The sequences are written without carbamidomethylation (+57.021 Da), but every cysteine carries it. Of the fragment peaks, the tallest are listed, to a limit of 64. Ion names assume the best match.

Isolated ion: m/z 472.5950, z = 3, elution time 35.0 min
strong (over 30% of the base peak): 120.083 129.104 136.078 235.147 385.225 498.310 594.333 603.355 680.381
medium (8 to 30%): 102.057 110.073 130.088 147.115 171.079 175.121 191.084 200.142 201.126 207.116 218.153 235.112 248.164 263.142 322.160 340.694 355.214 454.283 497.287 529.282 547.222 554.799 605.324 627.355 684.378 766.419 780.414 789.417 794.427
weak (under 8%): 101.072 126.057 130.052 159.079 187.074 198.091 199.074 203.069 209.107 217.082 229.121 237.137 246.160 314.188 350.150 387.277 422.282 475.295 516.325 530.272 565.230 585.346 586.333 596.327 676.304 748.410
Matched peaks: y1 +K = 147.115, y2 +T = 248.164, y4 +NI = 475.295, y5 +Q = 603.355, y7 +GE = 789.417, b3 +RID = 385.225, b4 +I = 498.310, b5 +E = 627.355, b6 +G = 684.378, y1-H2O = 129.104, y1-NH3 = 130.088, y5-H2O = 585.346, y5-NH3 = 586.333, imm. Q = 101.072, imm. E = 102.057
Proposed sequence: RIDIEGEQNITK, probability 99%
Mods: none | Molecular formula: C59H102N18O22 | Mass error: +15.2 ppm | Share of listed intensity explained: 35% | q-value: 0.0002 | Taxon: Carnobacterium divergens
Likely co-fragmented peptide: QSFSDLTDAKNPEVHAK [z=4] - y2 = 218.153, y3 = 355.214, y4 = 454.283, b5 = 565.230, y6 = 680.381, y7 = 794.427

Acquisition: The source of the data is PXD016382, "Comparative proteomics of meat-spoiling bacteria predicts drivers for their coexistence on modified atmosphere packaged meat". For digestion, trypsin was used. The fragmentation method was HCD, and the measurements were made on Q Exactive HF-X.